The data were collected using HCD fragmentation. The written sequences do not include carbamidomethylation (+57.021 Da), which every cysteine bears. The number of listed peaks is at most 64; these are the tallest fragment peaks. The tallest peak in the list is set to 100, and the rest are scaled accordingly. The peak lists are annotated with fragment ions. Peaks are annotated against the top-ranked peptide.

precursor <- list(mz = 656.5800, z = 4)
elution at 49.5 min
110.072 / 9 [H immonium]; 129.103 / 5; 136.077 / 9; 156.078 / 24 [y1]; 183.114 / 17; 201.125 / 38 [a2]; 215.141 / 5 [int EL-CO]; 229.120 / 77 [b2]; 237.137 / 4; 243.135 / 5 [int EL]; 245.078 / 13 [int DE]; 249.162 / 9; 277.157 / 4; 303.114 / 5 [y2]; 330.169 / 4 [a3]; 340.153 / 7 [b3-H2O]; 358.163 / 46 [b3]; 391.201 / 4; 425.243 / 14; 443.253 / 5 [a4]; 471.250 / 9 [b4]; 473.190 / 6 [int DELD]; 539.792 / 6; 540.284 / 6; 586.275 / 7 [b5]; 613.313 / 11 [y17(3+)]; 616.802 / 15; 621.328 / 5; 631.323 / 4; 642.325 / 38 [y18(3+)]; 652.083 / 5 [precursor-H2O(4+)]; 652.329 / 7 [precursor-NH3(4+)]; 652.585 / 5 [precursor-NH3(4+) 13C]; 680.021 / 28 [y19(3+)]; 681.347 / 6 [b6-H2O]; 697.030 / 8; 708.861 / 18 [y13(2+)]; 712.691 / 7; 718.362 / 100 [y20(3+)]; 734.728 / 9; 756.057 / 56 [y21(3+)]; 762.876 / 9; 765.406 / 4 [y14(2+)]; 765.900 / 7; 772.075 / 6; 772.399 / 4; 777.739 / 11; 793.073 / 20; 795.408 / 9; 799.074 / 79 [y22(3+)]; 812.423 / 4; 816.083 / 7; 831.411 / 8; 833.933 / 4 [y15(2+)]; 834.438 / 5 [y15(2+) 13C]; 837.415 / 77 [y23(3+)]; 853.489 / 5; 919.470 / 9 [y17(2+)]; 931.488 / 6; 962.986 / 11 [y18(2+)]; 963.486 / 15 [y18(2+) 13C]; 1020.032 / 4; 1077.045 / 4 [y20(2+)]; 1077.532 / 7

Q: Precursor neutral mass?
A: (m/z − 1.00728) × 4 = 2622.291 Da.

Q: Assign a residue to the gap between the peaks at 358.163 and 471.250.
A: A residue mass of 113.084, that of leucine or isoleucine (L/I), matches the observed gap of 113.087.

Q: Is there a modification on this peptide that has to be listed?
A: Yes, this peptide has oxidation on M23.

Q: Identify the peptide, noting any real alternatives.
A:
* LDELDLSGNHLSAIRPGSFQGLM[Oxidation]H - 0.90